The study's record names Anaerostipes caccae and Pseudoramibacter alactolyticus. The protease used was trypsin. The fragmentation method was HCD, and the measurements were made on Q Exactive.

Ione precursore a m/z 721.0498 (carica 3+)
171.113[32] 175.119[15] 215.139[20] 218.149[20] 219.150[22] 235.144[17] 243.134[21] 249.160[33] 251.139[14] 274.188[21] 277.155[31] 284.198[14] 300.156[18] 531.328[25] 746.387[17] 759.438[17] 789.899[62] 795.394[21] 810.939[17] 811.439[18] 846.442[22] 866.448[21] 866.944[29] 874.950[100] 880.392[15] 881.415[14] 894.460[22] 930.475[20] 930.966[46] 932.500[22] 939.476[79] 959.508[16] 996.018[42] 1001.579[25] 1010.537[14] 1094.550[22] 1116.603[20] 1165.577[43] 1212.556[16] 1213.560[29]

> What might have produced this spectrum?
#1 AVIEGLSNNFN[Deamidated]NKLDKEVR: fairly high
#2 AVIEGLSNNFNN[Deamidated]KLDKEVR: very low

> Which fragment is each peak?
171.113 -> b2+, 175.119 -> y1+, 215.139 -> int. IE-CO, 243.134 -> int. IE, 274.188 -> y2+, 284.198 -> b3+, 300.156 -> int. IEG, 531.328 -> y4+, 746.387 -> y12++, 759.438 -> y6+, 789.899 -> y13++, 846.442 -> y14++, 866.448 -> y15-NH3++, 866.944 -> y15-NH3++ isotope, 874.950 -> y15++, 930.475 -> y16-H2O++, 930.966 -> y16-NH3++, 939.476 -> y16++, 996.018 -> y17++, 1001.579 -> y8+, 1116.603 -> y9+

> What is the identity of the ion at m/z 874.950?
m/z 874.950 corresponds to y15++, i.e. the last 15 residues (GLSNNFNNKLDKEVR), charge 2+.

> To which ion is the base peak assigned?
The peak at m/z 874.950 is y15++: the last 15 residues (GLSNNFNNKLDKEVR), charge 2+.